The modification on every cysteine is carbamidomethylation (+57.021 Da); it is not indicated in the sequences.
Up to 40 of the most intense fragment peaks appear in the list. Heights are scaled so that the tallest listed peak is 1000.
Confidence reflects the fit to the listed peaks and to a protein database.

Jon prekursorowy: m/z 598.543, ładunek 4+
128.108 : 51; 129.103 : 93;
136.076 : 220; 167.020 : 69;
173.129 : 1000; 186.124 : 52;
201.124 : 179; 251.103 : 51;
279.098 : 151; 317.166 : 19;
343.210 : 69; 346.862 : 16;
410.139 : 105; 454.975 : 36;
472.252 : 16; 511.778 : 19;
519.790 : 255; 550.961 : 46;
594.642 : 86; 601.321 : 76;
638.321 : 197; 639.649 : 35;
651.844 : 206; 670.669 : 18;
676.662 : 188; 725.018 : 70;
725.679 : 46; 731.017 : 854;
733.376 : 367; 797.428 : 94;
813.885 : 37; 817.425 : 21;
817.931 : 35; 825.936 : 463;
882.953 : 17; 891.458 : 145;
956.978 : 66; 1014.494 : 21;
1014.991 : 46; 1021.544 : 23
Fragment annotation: y(3) +APR = 343.210 | y(4) +E = 472.252 | y(9)++ = 519.790 | y(9)+++ = 346.862 | y(10)++ +Y = 601.321 | y(11)++ +T = 651.844 | y(12)++ +Y = 733.376 | y(13)++ +K = 797.428 | y(14)++ +G = 825.936 | y(14)+++ = 550.961 | y(15)++ +M = 891.458 | y(15)+++ = 594.642 | y(16)++ +M = 956.978 | y(16)+++ = 638.321 | y(17)++ +D = 1014.494 | y(17)+++ = 676.662 | y(18)+++ +Y = 731.017 | b(2) +SI = 201.124 | y(9)-NH3 = 1021.544 | y(14)-NH3++ = 817.425 | a(2) = 173.129 | GK internal = 186.124 | YD-CO internal = 251.103 | YD internal = 279.098 | MGK internal = 317.166 | YDM internal = 410.139 | Y immonium = 136.076 | y(14)-NH3++ isotope = 817.931 | y(17)++ isotope = 1014.991
Plausible peptides:
- SIYDMMGKYTYPALREEAPR - 0.99
Modifications: none
Molecular formula: C106H163N27O32S2
Matched intensity: 91%
Backbone bonds with an ion: 12 of 19
Source protein: A-type potassium channel modulatory protein KCNIP2 (KCNIP2, Q9NS61)
Position in protein: 207-226
Species: Homo sapiens
Precursor neutral mass: 2390.143 Da
Order taken from the database: S1-I2, P12-E16, A18-R20

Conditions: The sample was prepared from Homo sapiens. The protein sample was treated with trypsin for digestion. The technique used to fragment the peptides was HCD.